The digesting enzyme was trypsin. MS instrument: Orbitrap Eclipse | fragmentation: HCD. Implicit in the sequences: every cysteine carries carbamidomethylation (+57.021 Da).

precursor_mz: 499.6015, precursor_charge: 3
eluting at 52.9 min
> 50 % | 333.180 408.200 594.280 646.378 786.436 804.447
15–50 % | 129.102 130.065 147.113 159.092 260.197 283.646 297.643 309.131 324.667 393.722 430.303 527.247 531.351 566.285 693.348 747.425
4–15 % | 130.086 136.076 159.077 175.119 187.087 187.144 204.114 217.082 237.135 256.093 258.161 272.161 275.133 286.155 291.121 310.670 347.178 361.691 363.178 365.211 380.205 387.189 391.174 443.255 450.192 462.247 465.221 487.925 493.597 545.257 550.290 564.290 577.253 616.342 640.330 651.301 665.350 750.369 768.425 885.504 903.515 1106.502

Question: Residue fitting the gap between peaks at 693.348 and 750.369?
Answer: That is a gap of 57.021, so it matches glycine (G) (residue mass 57.021).

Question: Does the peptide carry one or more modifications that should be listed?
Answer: Modifications to report: none.

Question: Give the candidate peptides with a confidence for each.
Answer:
  GNHVWVGTDTGILK (99%)

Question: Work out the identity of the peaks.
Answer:
| m/z | ion |
|---|---|
| 147.113 | y1 |
| 260.197 | y2 |
| 187.144 | y3++ |
| 430.303 | y4 |
| 531.351 | y5 |
| 646.378 | y6 |
| 747.425 | y7 |
| 804.447 | y8 |
| 903.515 | y9 |
| 309.131 | b3 |
| 408.200 | b4 |
| 594.280 | b5 |
| 297.643 | b5++ |
| 693.348 | b6 |
| 347.178 | b6++ |
| 750.369 | b7 |
| 129.102 | y1-H2O |
| 130.086 | y1-NH3 |
| 365.211 | y7-H2O++ |
| 786.436 | y8-H2O |
| 393.722 | y8-H2O++ |
| 885.504 | y9-H2O |
| 443.255 | y9-H2O++ |
| 291.121 | b3-H2O |
| 391.174 | b4-NH3 |
| 577.253 | b5-NH3 |
| 1106.502 | b11-H2O |
| 380.205 | a4 |
| 566.285 | a5 |
| 665.350 | a6 |
| 493.597 | prec-H2O+++ |
| 159.077 | internal GT |
| 217.082 | internal TD |
| 237.135 | internal HV |
| 258.161 | internal VW-CO |
| 272.161 | internal TGI |
| 286.155 | internal VW |
| 387.189 | internal DTGI |
| 159.092 | imm. W |

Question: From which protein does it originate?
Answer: WD repeat-containing protein 74 (Wdr74, G3IHN4), residues 8 to 21.

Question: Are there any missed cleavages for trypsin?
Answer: No.

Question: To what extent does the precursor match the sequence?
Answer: The deviation from the calculated m/z of 499.6001 is +2.9 ppm.